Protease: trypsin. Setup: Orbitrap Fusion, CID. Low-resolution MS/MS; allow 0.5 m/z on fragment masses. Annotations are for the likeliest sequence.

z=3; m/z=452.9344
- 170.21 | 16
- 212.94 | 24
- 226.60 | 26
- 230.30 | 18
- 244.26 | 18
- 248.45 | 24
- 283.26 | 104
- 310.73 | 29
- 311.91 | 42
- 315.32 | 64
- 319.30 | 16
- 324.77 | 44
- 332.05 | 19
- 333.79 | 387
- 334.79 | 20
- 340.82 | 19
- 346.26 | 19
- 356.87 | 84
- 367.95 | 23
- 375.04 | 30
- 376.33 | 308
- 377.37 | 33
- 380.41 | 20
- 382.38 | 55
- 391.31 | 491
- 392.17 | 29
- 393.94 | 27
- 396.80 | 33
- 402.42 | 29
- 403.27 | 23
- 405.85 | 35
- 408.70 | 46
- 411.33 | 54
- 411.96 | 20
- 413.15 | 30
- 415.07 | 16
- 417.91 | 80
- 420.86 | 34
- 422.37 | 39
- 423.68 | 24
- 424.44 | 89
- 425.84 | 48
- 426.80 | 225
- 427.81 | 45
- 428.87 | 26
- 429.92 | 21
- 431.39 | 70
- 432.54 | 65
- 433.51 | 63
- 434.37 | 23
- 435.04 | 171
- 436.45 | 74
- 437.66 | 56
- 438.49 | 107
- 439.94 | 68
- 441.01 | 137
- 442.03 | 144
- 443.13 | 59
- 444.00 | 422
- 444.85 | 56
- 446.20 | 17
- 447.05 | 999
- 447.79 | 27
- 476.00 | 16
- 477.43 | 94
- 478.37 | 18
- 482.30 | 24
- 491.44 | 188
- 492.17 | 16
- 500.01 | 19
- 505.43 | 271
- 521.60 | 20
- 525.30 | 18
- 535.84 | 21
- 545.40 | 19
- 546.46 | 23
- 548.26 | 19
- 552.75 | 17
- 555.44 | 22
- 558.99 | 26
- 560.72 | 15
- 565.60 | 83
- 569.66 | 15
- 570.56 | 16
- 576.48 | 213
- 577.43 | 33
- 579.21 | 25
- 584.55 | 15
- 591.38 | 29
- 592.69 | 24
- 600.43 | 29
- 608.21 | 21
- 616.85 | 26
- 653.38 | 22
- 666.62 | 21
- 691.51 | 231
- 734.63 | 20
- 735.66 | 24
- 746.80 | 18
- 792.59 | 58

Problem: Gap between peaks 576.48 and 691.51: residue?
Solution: Gap 115.03: aspartate (D), residue mass 115.03.

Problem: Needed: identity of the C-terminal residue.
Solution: Lysine (K).

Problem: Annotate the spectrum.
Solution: 376.33 (y1 +K(tmt)), 505.43 (y2 +E), 576.48 (y3 +A), 691.51 (y4 +D), 333.79 (b4++), 391.31 (b5++ +D), 426.80 (b6++ +A), 491.44 (b7++ +E), 424.44 (b2-H2O), 417.91 (b6-H2O++), 315.32 (a1), 447.05 (prec-H2O+++), 377.37 (y1 isotope), 577.43 (y3 isotope)

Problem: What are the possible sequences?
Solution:
#1 (tmt)-IVHSDAEK(tmt), probability 95%

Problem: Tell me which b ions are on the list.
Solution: b4, b5, b6 and b7.

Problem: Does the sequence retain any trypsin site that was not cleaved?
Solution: None were missed.